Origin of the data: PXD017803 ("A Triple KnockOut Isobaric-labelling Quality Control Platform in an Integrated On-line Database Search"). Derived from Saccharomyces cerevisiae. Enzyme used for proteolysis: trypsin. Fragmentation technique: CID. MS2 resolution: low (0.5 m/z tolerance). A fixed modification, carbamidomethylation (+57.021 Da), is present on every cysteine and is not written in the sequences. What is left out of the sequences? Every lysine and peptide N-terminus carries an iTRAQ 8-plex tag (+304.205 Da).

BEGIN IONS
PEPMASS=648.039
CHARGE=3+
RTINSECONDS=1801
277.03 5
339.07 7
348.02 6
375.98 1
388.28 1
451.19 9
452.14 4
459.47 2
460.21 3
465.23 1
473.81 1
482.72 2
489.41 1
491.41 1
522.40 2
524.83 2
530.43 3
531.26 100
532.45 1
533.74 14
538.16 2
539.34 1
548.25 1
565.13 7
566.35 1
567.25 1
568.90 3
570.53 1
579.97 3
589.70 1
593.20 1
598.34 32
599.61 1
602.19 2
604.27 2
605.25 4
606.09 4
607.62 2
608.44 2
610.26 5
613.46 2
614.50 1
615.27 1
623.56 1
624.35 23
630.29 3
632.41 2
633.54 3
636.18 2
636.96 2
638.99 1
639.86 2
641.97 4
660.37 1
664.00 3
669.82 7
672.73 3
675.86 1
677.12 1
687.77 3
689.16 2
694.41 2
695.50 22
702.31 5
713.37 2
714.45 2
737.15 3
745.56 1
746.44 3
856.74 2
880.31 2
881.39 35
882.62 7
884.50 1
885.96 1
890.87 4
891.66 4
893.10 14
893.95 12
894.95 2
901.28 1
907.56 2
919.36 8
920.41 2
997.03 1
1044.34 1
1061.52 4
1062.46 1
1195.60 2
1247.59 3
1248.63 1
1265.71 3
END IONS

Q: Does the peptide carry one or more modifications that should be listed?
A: Negative.

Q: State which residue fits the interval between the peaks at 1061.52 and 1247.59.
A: The gap comes to 186.07. The residue that fits is tryptophan (W), residue mass 186.08.

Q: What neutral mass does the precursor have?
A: 1941.095 Da, the result of (m/z minus 1.00728) times 3.

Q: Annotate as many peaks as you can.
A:
* 451.19 = y1 +K
* 598.34 = y2 +F
* 695.50 = y3 +P
* 881.39 = y4 +W
* 1265.71 = y8
* 633.54 = y8++
* 1061.52 = b7
* 531.26 = b7++
* 1247.59 = b8 +W
* 672.73 = b9++ +P
* 746.44 = b10++ +F
* 624.35 = b8++ or y8-H2O++
* 452.14 = y1 iso1
* 1062.46 = b7 iso1
* 1248.63 = b8 iso1

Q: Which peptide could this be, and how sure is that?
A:
1) RTDIGVDWPFK, probability 99%

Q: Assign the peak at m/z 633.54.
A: m/z 633.54 is y8++: the last 8 residues (IGVDWPFK), charge 2+.

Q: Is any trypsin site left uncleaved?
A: Number missed: 1, directly after R1.

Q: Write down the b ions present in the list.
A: b7, b8, b9 and b10.